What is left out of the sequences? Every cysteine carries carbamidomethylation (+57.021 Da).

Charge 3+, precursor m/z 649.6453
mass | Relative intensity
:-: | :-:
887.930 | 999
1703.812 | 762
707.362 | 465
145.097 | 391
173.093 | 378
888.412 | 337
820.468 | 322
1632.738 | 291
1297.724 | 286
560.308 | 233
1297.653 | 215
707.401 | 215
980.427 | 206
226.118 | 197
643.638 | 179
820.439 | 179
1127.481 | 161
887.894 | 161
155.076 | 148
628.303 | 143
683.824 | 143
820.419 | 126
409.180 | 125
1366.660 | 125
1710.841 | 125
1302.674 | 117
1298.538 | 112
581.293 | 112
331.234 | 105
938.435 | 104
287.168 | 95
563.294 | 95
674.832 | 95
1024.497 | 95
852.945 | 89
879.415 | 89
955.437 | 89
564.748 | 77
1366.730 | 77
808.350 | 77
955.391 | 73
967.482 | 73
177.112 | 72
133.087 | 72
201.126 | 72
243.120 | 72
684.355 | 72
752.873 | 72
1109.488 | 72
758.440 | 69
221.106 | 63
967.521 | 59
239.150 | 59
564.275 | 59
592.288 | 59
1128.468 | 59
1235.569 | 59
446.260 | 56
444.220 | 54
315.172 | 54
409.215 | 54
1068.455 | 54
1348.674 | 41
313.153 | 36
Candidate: ATAAEHPGTSGM[Oxidation]IFNDLAK
Reliability: 0.99
Monoisotopic mass: 1945.9204 Da
Precursor error: -3.2 ppm
Explained intensity: 67%
Backbone bonds with an ion: 13 of 18
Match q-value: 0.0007
Peak assignments:
145.097: a2
155.076: b2-H2O
173.093: b2
201.126: y2-NH3
226.118: b3-H2O
287.168: a4
315.172: b4
331.234: y3
409.180: int. AAEH
444.220: b5
446.260: y4
560.308: y5
592.288: y17^3+
643.638: prec-H2O^3+
674.832: y13-H2O^2+
683.824: y13^2+
707.362: y6
808.350: y15-NH3^2+
820.468: y7
879.415: y17-NH3^2+
887.930: y17^2+
938.435: y18^2+
967.482: y8
980.427: b11
1024.497: y9
1109.488: b12-H2O
1127.481: b12
1128.468: b12 M+1
1302.674: y13-CH4SO
1348.674: y13-H2O
1366.660: y13
1632.738: y15
1703.812: y16
1710.841: y17-CH4SO

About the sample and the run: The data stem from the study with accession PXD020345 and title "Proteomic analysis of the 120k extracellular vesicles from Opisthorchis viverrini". Sample organism: Opisthorchis viverrini. The sample: material: 120k extracellular vesicles from adult worm excretory/secretory products; medium: RPMI 1640 with 1% glucose; extract: intravesicular cargo proteins (sonication release); fraction: gel slice 2. Proteolysis was carried out with trypsin. Measured on TripleTOF 6600.